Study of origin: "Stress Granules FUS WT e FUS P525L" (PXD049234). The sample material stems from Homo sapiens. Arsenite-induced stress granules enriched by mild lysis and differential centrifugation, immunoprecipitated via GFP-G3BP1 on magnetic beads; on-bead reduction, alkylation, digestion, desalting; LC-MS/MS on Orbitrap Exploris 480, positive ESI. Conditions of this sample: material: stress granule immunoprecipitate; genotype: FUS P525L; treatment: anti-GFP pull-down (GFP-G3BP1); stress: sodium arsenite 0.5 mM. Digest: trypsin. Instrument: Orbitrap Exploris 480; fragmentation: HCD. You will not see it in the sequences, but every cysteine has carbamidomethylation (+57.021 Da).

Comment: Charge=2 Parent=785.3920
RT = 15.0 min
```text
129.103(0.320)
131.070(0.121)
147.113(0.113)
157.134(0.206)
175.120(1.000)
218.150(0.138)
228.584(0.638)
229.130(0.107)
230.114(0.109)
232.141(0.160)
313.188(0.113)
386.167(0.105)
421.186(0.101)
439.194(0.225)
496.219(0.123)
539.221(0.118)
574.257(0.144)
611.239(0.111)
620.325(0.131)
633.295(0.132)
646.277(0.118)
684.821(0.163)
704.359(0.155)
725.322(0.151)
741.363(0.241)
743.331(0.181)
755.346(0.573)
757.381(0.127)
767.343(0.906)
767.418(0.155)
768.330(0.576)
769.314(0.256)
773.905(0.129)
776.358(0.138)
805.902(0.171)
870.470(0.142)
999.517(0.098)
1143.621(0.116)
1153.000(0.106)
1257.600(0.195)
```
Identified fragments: y1+ +K at 147.113, y5+ at 620.325, y6+ +H at 757.381, y7+ +L at 870.470, y8+ +E at 999.517, y10+ +EE at 1257.600, b3+ +ALQ at 313.188, y1-H2O+ at 129.103, y11-NH3++ at 684.821, y12-NH3++ at 741.363, a2+ at 157.134
Top candidate: ALQEEELHSKEEK, probability 0.99
Elemental formula: C66H108N18O26 | Calculated monoisotopic mass: 1568.7682 Da | Error: +0.8 ppm | Matched intensity: 21% | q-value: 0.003 | Source protein: Centrosomal protein of 128 kDa (CEP128, Q6ZU80) | Position in protein: 554-566